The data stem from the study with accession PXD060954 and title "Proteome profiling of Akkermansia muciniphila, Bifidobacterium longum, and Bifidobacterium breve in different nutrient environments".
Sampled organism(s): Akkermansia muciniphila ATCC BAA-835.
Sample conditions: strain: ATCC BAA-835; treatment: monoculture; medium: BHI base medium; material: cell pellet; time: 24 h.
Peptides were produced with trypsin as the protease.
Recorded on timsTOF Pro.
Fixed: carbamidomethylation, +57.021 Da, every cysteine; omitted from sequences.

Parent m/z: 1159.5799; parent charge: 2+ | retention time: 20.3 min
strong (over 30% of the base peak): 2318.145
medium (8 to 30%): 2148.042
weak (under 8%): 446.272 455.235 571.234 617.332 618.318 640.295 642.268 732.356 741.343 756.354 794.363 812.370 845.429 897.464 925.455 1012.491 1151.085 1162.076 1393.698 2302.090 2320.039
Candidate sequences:
#1 GIPADDATAISGQYLLDGNGTIR, 0.90
Modifications: none | Explained intensity: 88% | Bond coverage: 10 of 22 | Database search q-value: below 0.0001 | Species: Akkermansia muciniphila | Observed mass: 2317.145 Da
Fragment ions:
m/z 446.272: y4
m/z 571.234: int. PADDAT
m/z 617.332: y6
m/z 640.295: b7
m/z 732.356: y7
m/z 741.343: b8
m/z 794.363: b9-H2O
m/z 812.370: b9
m/z 845.429: y8
m/z 897.464: a10
m/z 925.455: b10
m/z 1012.491: b11
m/z 1151.085: precursor-NH3++
m/z 1393.698: y13
m/z 2148.042: y21
m/z 2318.145: precursor